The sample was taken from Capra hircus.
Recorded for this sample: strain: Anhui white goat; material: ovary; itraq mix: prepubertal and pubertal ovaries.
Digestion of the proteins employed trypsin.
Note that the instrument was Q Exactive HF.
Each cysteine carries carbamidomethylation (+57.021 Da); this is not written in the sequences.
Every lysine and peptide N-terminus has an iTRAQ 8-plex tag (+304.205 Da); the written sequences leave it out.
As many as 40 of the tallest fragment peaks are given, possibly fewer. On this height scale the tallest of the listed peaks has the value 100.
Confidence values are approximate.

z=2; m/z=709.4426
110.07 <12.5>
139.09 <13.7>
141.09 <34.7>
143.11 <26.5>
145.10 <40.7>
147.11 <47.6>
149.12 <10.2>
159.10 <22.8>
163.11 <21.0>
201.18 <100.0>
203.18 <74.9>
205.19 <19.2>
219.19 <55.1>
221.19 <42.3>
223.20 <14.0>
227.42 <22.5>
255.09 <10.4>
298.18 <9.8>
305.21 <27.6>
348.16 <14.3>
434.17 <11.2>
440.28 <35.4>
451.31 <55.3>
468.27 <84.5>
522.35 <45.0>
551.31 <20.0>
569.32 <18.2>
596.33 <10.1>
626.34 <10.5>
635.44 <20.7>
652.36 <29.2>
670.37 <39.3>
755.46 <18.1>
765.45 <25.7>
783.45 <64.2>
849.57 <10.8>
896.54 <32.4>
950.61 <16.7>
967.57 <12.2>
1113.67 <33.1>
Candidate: YTTLIAK - 0.99
Modified residues: only the fixed ones; Calculated mass: 1416.8802 Da; Share of listed intensity explained: 44%; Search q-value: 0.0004; Residues whose order the peaks leave open: none
Assigned peaks:
110.07 <12.5> [n/a]
139.09 <13.7> [n/a]
141.09 <34.7> [n/a]
143.11 <26.5> [n/a]
145.10 <40.7> [n/a]
147.11 <47.6> [n/a]
149.12 <10.2> [n/a]
159.10 <22.8> [n/a]
163.11 <21.0> [n/a]
201.18 <100.0> [n/a]
203.18 <74.9> [n/a]
205.19 <19.2> [n/a]
219.19 <55.1> [n/a]
221.19 <42.3> [n/a]
223.20 <14.0> [n/a]
227.42 <22.5> [n/a]
255.09 <10.4> [n/a]
298.18 <9.8> [n/a]
305.21 <27.6> [intact tag]
348.16 <14.3> [n/a]
434.17 <11.2> [n/a]
440.28 <35.4> [a1]
451.31 <55.3> [y1]
468.27 <84.5> [b1]
522.35 <45.0> [y2]
551.31 <20.0> [b2-H2O]
569.32 <18.2> [b2]
596.33 <10.1> [n/a]
626.34 <10.5> [n/a]
635.44 <20.7> [y3]
652.36 <29.2> [b3-H2O]
670.37 <39.3> [b3]
755.46 <18.1> [n/a]
765.45 <25.7> [b4-H2O]
783.45 <64.2> [b4]
849.57 <10.8> [y5]
896.54 <32.4> [b5]
950.61 <16.7> [y6]
967.57 <12.2> [b6]
1113.67 <33.1> [n/a]